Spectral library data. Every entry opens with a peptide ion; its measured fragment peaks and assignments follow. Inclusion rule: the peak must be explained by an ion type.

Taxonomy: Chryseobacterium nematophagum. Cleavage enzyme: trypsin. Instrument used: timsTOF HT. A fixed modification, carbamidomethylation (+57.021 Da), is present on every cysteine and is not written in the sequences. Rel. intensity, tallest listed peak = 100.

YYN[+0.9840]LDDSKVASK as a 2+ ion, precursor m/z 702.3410
299.139 17 a2
327.134 4 b2
344.146 2 int. N[+0.9840]LD
404.248 4 y4
442.160 28 b3
446.185 2 int. DDSK
481.763 2 y9^2
619.383 15 y6
670.269 4 b5
693.333 3 p-H2O^2
734.402 11 y7
831.420 4 y8-H2O
849.431 38 y8
962.520 16 y9
1059.531 3 y10-H2O
1071.498 1 a9
1077.543 63 y10
1099.496 3 b9
1240.608 33 y11
1403.673 100 p
Certainty: very high, 99%

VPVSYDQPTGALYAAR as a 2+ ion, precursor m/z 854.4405
383.227 1 b4
528.282 1 b5-H2O
546.296 1 b5
562.250 1 int. PVSYD
593.342 1 y5
661.320 4 b6
690.309 1 int. PVSYDQ
721.403 1 y7
789.380 5 b7
919.501 13 y9
1047.556 3 y10
1162.586 4 y11
1325.653 1 y12
1412.683 4 y13
1608.804 12 y15
1707.875 100 p
Certainty: very high, 99%